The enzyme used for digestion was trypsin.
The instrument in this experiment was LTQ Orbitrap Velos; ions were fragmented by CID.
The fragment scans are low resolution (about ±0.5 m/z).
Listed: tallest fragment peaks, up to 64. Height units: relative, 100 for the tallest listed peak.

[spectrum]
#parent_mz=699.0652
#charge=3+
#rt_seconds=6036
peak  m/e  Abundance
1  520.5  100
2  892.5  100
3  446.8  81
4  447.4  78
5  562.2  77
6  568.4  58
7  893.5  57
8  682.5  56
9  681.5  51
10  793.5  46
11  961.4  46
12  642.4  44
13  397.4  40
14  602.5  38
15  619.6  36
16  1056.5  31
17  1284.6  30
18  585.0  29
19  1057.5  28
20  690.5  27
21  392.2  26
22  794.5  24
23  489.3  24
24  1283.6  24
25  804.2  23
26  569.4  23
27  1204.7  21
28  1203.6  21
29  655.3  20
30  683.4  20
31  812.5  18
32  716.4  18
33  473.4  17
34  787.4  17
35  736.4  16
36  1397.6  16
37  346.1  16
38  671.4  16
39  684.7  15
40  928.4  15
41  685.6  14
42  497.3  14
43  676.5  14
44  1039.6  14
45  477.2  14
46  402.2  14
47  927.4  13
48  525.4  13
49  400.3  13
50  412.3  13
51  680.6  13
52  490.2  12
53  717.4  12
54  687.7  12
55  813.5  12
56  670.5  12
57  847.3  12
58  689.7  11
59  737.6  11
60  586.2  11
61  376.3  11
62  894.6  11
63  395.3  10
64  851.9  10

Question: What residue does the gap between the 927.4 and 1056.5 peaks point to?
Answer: Between the peaks lies a gap of 129.1, matching threonine (T) with formylation, for which the residue mass is 129.0.

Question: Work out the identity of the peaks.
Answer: y3 +NIR = 402.2 | y4 +S = 489.3 | y7 +IPI = 812.5 | y8 +D = 927.4 | y9 +T[Formyl] = 1056.5 | y10 +F = 1203.6 | y12 2+ +GV = 680.6 | b2 +[TMT6plex]-VA = 400.3 | b3 +P = 497.3 | b4 +A = 568.4 | b6 +PA = 736.4 | b7 +G = 793.5 | b7 2+ = 397.4 | b8 +V = 892.5 | b9 +F = 1039.6 | b9 2+ = 520.5 | b10 2+ +T[Formyl] = 585.0 | b11 +D = 1283.6 | b11 2+ = 642.4 | b14 2+ +IPI = 804.2 | b17 2+ +SNI = 961.4 | y5 or y10 2+ = 602.5 | b4 isotope = 569.4 | b7 isotope = 794.5 | y7 isotope = 813.5 | b8 isotope = 893.5

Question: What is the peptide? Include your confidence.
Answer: [TMT6plex]-VAPAPAGVFT[Formyl]DIPISNIR
Posterior probability: 90%
Next best: n/a

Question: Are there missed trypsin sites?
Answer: Zero missed sites.